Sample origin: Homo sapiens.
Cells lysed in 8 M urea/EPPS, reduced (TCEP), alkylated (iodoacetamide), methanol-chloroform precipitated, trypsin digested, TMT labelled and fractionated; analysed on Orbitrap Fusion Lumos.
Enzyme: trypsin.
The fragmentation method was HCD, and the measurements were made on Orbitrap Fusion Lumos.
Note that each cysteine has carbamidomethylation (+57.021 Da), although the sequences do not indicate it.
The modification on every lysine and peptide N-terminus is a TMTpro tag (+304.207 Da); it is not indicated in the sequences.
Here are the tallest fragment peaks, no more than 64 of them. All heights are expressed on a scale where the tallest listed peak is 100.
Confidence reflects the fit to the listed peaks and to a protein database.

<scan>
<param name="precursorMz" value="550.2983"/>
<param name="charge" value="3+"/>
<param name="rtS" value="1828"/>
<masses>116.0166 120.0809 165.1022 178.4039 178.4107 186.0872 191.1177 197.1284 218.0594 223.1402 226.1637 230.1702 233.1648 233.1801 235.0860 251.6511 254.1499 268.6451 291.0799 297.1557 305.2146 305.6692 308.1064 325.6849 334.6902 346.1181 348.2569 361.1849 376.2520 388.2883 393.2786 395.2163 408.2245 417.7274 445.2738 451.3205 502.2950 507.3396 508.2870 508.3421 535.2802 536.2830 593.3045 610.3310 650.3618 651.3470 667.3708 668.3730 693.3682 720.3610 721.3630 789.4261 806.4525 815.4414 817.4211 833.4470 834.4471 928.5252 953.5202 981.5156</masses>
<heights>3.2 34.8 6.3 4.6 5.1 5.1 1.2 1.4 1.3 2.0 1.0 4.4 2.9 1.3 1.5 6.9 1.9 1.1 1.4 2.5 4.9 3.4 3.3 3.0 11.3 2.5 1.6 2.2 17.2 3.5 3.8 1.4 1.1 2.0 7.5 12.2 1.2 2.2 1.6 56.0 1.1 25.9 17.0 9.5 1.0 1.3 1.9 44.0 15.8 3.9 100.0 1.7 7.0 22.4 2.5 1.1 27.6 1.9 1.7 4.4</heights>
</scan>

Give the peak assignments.
Imm-F: 120.0809
int GQ: 186.0872
int CG: 218.0594
y1^2: 226.1637
tag ion: 305.2146
int FC: 308.1064
y3^2: 334.6902
int CGQ: 346.1181
a1: 348.2569
b1: 376.2520
y4^2: 408.2245
y1: 451.3205
a2: 508.2870
y2: 508.3421
b2: 536.2830
b3: 593.3045
y3-H2O: 650.3618
y3-NH3: 651.3470
y3: 668.3730
a4: 693.3682
b4: 721.3630
a5: 806.4525
y4: 815.4414
b5-NH3: 817.4211
b5: 834.4471
y5: 928.5252
a6: 953.5202
b6: 981.5156

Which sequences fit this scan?
- ACGQIFCGK, confident, 99%

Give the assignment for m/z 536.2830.
At m/z 536.2830: b2, corresponding to the first 2 residues (AC), charge 1+.